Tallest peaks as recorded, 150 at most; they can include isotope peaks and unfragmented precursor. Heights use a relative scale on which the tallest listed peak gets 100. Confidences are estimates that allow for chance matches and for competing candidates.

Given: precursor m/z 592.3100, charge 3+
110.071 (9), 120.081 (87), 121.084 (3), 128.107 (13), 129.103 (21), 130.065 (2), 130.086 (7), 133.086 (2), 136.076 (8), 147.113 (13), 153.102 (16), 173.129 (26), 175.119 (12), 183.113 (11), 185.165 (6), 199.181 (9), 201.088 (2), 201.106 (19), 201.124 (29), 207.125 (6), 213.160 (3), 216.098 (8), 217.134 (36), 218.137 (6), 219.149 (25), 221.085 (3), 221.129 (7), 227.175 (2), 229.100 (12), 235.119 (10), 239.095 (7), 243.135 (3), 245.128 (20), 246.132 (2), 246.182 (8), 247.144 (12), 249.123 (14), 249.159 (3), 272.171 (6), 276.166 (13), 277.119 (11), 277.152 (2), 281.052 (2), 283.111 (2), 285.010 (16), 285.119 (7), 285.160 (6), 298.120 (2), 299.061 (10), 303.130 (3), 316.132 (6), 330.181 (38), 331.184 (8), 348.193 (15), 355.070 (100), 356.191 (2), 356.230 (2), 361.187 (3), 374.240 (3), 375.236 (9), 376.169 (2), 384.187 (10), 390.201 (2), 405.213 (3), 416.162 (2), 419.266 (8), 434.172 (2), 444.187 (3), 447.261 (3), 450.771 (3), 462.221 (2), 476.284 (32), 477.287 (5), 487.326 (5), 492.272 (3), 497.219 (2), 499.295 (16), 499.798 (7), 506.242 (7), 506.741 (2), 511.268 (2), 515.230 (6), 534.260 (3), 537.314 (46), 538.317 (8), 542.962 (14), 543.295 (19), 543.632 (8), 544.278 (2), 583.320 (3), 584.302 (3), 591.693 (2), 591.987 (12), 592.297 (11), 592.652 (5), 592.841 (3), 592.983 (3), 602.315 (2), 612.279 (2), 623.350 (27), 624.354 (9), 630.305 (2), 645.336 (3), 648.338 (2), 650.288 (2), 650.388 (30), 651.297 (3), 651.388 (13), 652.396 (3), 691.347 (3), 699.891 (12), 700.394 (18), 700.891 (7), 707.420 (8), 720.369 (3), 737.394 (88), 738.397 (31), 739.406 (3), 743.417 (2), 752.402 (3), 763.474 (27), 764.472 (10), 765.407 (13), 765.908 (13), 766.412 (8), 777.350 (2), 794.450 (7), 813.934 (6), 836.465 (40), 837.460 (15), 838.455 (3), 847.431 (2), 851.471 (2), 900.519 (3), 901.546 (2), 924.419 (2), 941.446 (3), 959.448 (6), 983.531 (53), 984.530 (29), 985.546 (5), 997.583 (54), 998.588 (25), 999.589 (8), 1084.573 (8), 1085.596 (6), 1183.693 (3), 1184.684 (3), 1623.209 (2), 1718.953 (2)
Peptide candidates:
#1 FPMSQSVPHIYIQVK as its M+1 isotope (confidence 85%)
PTMs: none
Elemental formula: C83H128N20O21S
Calculated monoisotopic mass: 1772.9284 Da
Bonds covered: 12 of 14
Protein match: Exocyst complex component 6 (EXOC6, Q8TAG9)
Protein's organism: Homo sapiens
Residues the ladder does not order: S4-Q5, S6-V7
Peaks accounted for:
147.113  y1+
246.182  y2+
374.240  y3+
487.326  y4+
650.388  y5+
763.474  y6+
900.519  y7+
450.771  y7++
997.583  y8+
499.295  y8++
1183.693  y10+
699.891  y12++
765.407  y13++
813.934  y14++
542.962  y14+++
245.128  b2+
376.169  b3+
777.350  b7+
506.242  b9++
129.103  y1-H2O+
130.086  y1-NH3+
356.230  y3-H2O+
217.134  a2+
591.987  parent+++
285.119  SQS-H2O internal
298.120  PMS-H2O internal
303.130  SQS internal
316.132  PMS internal
405.213  YIQ internal
434.172  MSQS internal
511.268  PHIY internal
624.354  PHIYI internal
110.071  immonium H
120.081  immonium F
136.076  immonium Y
121.084  immonium F 13C
218.137  a2+ 13C
246.132  b2+ 13C
499.798  y8++ 13C
506.741  b9++ 13C
543.295  y14+++ 13C
543.632  y14+++ 13C2
651.388  y5+ 13C
652.396  y5+ 13C2
700.394  y12++ 13C
700.891  y12++ 13C2
764.472  y6+ 13C
765.908  y13++ 13C
766.412  y13++ 13C2
998.588  y8+ 13C
999.589  y8+ 13C2

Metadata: The analysed material came from Homo sapiens. Digestion: trypsin. Method used for fragmentation: HCD.